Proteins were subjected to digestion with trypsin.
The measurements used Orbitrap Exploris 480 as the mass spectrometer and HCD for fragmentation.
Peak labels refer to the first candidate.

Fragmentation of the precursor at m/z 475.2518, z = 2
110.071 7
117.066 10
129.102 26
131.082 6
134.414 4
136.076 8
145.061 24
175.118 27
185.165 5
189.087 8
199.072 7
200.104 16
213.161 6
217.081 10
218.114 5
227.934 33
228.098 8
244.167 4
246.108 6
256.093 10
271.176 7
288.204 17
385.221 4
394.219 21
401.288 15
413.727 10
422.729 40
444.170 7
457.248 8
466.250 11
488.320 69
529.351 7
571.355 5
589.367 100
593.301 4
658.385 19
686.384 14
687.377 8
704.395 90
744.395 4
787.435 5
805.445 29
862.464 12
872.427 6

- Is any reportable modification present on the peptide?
  Nope.

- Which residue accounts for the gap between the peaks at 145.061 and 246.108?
  Here the gap is 101.047, a match for threonine (T) with its residue mass of 101.048.

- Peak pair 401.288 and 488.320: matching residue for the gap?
  The match is serine (S): gap 87.032, residue mass 87.032.

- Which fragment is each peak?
  117.066: a2
145.061: b2
175.118: y1
189.087: internal-TS
199.072: internal-TD-H2O
217.081: internal-TD
218.114: a3
228.098: b3-H2O
246.108: b3
271.176: y2-NH3
288.204: y2
394.219: y7-H2O 2+
401.288: y3
422.729: y8-H2O 2+
444.170: b5-H2O
466.250: precursor-H2O 2+
488.320: y4
571.355: y5-H2O
589.367: y5
686.384: y6-H2O
704.395: y6
787.435: y7-H2O
805.445: y7
862.464: y8

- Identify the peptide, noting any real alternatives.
  SGTDTSLIR
Certainty: near certain, 99%

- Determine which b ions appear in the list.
  b2 and b3.

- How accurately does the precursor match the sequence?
  Calculated m/z 475.2511 implies an error of +1.5 ppm.

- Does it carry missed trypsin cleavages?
  There are none.